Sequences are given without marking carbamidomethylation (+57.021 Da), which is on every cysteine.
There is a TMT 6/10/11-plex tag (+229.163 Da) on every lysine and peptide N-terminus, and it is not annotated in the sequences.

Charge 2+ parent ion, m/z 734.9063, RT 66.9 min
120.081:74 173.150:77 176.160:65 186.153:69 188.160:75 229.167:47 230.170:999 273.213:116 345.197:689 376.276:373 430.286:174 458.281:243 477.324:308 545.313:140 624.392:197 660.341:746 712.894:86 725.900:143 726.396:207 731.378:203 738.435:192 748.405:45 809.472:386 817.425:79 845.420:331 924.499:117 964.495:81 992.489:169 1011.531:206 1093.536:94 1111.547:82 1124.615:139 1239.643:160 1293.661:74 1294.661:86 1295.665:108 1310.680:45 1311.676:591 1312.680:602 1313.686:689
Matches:
#1 DLSDANFTK (99%)
Modifications: only the fixed ones; Molecular formula: C59[13C]8H107N13[15N]2O21; Calculated mass: 1467.7975 Da; Matched intensity: 68%; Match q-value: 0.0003; From protein: Pentapeptide repeat (Synpcc7942_0313, Q31RH4)
Fragment annotation: y1 = 376.276, y2 = 477.324, y3 = 624.392, y4 = 738.435, y5 = 809.472, y6 = 924.499, y7 = 1011.531, y8 = 1124.615, b1 = 345.197, b2 = 458.281, b3 = 545.313, b4 = 660.341, b5 = 731.378, b6 = 845.420, b7 = 992.489, b8 = 1093.536, a2 = 430.286, a6 = 817.425, a7 = 964.495, parent-H2O 2+ = 725.900, parent-NH3 2+ = 726.396, immonium F = 120.081, tag ion = 230.170

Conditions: Source species: Synechococcus elongatus PCC 7942 = FACHB-805. The proteins had been digested by trypsin. Instrument: Orbitrap Fusion Lumos (fragmentation by HCD).